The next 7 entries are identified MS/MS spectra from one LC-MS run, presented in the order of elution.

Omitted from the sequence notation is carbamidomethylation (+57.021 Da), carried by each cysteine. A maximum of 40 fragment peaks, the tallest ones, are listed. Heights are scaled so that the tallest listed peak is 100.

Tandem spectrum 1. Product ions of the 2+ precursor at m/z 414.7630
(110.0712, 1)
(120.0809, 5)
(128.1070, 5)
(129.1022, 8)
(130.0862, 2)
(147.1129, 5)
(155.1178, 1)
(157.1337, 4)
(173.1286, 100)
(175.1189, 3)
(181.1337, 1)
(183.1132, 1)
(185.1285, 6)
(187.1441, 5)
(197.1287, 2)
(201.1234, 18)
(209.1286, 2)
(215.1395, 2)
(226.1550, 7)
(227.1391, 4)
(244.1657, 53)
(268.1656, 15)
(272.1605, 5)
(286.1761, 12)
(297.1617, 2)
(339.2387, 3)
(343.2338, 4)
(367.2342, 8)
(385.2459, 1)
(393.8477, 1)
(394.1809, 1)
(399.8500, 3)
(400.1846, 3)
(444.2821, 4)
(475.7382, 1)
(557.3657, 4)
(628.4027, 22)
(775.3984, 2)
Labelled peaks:
129.1022	y1-H2O
130.0862	y1-NH3
147.1129	y1
157.1337	internal IA-CO
173.1286	a2
183.1132	b2-H2O
185.1285	internal IA
187.1441	internal LT-CO
197.1287	internal VP
201.1234	b2
215.1395	internal LT
226.1550	y2-H2O
227.1391	y2-NH3
244.1657	y2
268.1656	internal ALT-H2O
272.1605	b3
286.1761	internal ALT
343.2338	y3
367.2342	b4-H2O
385.2459	b4
444.2821	y4
557.3657	y5
628.4027	y6
Candidate: SIALTVPK
Estimated confidence: confident
Calculated monoisotopic mass: 827.5117 Da; Bond coverage: 6 of 7

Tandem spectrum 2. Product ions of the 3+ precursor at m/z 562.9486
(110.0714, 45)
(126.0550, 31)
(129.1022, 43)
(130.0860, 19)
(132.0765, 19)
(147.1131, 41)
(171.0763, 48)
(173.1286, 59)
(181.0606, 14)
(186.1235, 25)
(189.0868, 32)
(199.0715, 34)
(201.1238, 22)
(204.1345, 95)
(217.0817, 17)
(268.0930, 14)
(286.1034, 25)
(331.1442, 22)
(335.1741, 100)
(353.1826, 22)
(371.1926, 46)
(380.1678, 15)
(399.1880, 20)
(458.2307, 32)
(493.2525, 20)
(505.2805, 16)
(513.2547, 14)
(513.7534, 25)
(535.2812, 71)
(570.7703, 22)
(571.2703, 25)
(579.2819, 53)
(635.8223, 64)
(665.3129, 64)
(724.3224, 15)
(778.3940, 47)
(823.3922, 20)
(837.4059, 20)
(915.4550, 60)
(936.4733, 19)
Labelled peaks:
110.0714	imm. H
129.1022	y1-H2O
130.0860	y1-NH3
147.1131	y1
173.1286	internal SL-CO
186.1235	y2-H2O
189.0868	a2
199.0715	b2-H2O
201.1238	internal SL
204.1345	y2
217.0817	b2
286.1034	b3-H2O
331.1442	internal CAV
335.1741	y3
380.1678	internal NQH
399.1880	b4-H2O
458.2307	y8++
493.2525	internal LNQH
505.2805	y5
570.7703	y10-NH3++
571.2703	y10-NH3++ M+1
579.2819	y10++
635.8223	y11++
665.3129	y6
778.3940	y7
915.4550	y8
Candidate: ESSLLNQHICAVMGK
Estimated confidence: confident
Calculated monoisotopic mass: 1685.8229 Da; Bond coverage: 10 of 14

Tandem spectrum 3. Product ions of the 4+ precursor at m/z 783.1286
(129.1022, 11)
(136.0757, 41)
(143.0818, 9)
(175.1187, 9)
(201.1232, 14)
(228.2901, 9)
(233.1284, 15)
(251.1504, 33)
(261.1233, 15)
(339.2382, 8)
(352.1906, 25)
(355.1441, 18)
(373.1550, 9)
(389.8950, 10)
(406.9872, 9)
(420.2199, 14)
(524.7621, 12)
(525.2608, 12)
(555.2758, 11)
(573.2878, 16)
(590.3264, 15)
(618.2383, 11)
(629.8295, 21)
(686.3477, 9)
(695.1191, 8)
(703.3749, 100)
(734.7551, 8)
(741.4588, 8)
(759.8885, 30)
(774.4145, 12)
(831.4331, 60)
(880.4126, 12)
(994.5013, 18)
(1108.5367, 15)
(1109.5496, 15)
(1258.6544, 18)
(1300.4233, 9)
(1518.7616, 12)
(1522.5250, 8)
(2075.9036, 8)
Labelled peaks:
136.0757	imm. Y
175.1187	y1
233.1284	internal PY-CO
251.1504	b2
261.1233	internal PY
352.1906	y7++
373.1550	internal PGMS
420.2199	y4
524.7621	b8++
525.2608	b8++ M+1
573.2878	b9++
590.3264	y6
618.2383	internal PGMSMN
629.8295	b10++
686.3477	y7-NH3
703.3749	y7
759.8885	b12++
774.4145	y8
831.4331	y9
994.5013	y10
1108.5367	y11
1109.5496	y11 M+1
1258.6544	b10
1518.7616	b12
Candidate: IHKPHFCQPLPYPGMSMNYGAP(+15.99)GLASSR
Estimated confidence: probable
Calculated monoisotopic mass: 3128.4783 Da; Bond coverage: 13 of 27

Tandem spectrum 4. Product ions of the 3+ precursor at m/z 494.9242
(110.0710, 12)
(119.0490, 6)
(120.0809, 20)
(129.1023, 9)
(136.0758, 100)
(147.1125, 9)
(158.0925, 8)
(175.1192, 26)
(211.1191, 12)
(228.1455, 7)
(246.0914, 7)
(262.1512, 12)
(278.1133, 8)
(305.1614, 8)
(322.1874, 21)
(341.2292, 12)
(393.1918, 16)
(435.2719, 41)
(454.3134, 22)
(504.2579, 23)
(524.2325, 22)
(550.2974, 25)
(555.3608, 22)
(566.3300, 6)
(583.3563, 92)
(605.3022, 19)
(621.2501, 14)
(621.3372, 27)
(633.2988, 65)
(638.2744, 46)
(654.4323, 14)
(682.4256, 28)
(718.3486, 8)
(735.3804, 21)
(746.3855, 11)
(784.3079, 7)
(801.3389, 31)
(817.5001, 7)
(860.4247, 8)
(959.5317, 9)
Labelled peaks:
136.0758	imm. Y
158.0925	y1-NH3
175.1192	y1
211.1191	b2-NH3
228.1455	b2
246.0914	internal NM
262.1512	y2
278.1133	internal YN
341.2292	b3
393.1918	y3
454.3134	b4
524.2325	y4
555.3608	a5
566.3300	b5-NH3
583.3563	b5
621.2501	y5-NH3
638.2744	y5
654.4323	a6
682.4256	b6
784.3079	y6-NH3
801.3389	y6
959.5317	b8
Candidate: RALLEVYNMMSR
Estimated confidence: confident
Calculated monoisotopic mass: 1481.7483 Da; Bond coverage: 10 of 11

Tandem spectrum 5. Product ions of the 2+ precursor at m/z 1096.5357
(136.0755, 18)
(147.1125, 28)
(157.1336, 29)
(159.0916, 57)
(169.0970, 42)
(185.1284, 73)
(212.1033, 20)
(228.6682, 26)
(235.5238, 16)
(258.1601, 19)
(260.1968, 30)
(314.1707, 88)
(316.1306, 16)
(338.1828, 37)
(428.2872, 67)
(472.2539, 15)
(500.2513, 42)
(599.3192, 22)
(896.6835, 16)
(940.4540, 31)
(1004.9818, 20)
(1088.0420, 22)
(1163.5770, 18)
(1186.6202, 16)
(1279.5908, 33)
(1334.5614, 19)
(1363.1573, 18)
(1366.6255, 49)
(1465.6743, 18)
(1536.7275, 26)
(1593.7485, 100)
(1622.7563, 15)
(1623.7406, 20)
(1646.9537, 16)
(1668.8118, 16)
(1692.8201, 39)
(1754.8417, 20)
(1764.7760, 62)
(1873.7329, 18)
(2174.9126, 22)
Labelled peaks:
136.0755	imm. Y
147.1125	y1
157.1336	a2
159.0916	imm. W
169.0970	internal PA
185.1284	b2
212.1033	internal NP
260.1968	y2
314.1707	b3
316.1306	internal EW
428.2872	y4
472.2539	a4
500.2513	b4
599.3192	b5
1536.7275	y15
1593.7485	y16
1692.8201	y17
1764.7760	b17
Candidate: ALEWVGEISGGGDTDYNPALK
Estimated confidence: probable
Calculated monoisotopic mass: 2191.0433 Da; Bond coverage: 8 of 20

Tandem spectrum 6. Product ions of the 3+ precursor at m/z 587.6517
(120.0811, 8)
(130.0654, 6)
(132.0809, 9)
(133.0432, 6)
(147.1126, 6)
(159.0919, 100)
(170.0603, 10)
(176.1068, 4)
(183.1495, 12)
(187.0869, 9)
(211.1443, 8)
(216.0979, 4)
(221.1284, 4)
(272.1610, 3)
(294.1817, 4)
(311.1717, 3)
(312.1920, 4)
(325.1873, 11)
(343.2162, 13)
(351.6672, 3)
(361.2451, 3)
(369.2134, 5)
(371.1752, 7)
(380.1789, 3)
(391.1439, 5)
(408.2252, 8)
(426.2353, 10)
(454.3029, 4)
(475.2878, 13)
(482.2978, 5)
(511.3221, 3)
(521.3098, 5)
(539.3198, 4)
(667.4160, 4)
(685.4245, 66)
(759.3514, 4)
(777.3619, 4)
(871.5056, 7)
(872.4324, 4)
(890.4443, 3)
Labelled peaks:
120.0811	imm. F
133.0432	imm. C(cam)
147.1126	y1
159.0919	imm. W
183.1495	internal PL-CO
211.1443	internal PL
216.0979	internal NT
221.1284	a2
272.1610	internal LTG
294.1817	internal PLT-H2O
312.1920	internal PLT
325.1873	internal PIN
343.2162	y6++
361.2451	y3
369.2134	internal PLTG
371.1752	internal CPL
391.1439	b3-H2O
426.2353	internal PINT
475.2878	y4
482.2978	internal PLTGL
521.3098	y9++
539.3198	internal PINTL
667.4160	y6-H2O
685.4245	y6
759.3514	b7-H2O
777.3619	b7
871.5056	y7
872.4324	b8-H2O
890.4443	b8
Candidate: FTCPLTGLWPINTLK
Estimated confidence: confident
Calculated monoisotopic mass: 1759.9331 Da; Bond coverage: 7 of 14

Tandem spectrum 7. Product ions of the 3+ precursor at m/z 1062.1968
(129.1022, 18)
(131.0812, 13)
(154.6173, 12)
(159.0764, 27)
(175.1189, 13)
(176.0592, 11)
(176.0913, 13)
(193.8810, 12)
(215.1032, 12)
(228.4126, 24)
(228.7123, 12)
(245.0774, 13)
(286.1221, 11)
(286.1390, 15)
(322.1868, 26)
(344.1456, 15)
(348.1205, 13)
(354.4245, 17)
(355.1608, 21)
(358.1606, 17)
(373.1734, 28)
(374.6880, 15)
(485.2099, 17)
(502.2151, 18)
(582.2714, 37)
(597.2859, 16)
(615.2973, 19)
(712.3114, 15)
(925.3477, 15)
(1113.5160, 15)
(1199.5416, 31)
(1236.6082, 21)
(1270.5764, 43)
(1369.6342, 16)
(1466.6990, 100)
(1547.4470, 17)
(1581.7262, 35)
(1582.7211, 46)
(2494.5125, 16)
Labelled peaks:
131.0812	a2
159.0764	b2
175.1189	y1
215.1032	internal VD
245.0774	internal DE
286.1390	internal AVD
322.1868	y2
344.1456	internal VDE
355.1608	b4-H2O
358.1606	internal DEL
373.1734	b4
502.2151	b5
582.2714	y4
597.2859	b6-H2O
615.2973	b6
1199.5416	y10
1270.5764	y11
1369.6342	y12
1466.6990	y13
1581.7262	y14
1582.7211	y14 M+1
Candidate: SAVDELVGIDYSLLKDPVASTSNLDMEFR
Estimated confidence: probable
Calculated monoisotopic mass: 3183.5646 Da; Bond coverage: 12 of 28

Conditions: Peptides were generated by digestion with trypsin. MS/MS acquired on Q Exactive.